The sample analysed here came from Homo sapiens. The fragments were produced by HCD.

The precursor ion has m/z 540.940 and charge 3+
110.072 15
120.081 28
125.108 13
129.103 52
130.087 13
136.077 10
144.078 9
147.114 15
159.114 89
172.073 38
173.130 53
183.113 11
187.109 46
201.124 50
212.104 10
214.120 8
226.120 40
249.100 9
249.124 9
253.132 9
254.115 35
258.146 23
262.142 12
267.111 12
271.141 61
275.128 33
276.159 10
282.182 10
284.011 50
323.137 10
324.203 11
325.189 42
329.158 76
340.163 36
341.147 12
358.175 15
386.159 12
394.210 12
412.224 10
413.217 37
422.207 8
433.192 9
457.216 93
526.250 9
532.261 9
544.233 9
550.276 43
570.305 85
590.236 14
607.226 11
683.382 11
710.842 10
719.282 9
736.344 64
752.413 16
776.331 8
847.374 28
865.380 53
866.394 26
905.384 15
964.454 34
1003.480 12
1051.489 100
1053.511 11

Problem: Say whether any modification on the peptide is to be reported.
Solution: No modifications to list.

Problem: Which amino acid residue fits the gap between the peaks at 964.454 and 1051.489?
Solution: The peaks are 87.035 apart, matching serine (S) with residue mass 87.032.

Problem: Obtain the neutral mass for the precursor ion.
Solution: 1619.798 Da, obtained as 3 × (m/z − 1.00728).

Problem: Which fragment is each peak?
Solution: 147.11: y1 +K, 276.16: y2 +E, 413.22: y3 +H, 550.28: y4 +H, 340.16: y5²⁺ +E, 736.34: y6 +G, 865.38: y7 +E, 433.19: y7²⁺, 964.45: y8 +V, 1051.49: y9 +S, 526.25: y9²⁺, 710.84: y13²⁺, 201.12: b2 +LS, 129.10: y1-H2O, 130.09: y1-NH3, 258.15: y2-H2O, 532.26: y4-H2O, 847.37: y7-H2O, 183.11: b2-H2O, 282.18: b3-H2O, 1053.51: b11-H2O, 173.13: a2, 271.14: int VNG, 358.18: int SVNG, 110.07: imm(H)

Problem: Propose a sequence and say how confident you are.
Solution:
1) LSVNGVSVEGEHHEK 0.99

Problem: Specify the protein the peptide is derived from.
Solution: Protein lin-7 homolog A (LIN7A, O14910), residues 156 to 170 (other genes whose proteins hold it: 1).

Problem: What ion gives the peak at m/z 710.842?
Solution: What appears at m/z 710.842 is y13²⁺, namely the last 13 residues (VNGVSVEGEHHEK), charge 2+.

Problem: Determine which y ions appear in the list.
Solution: y1, y2, y3, y4, y5, y6, y7, y8, y9 and y13.

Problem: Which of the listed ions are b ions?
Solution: b2.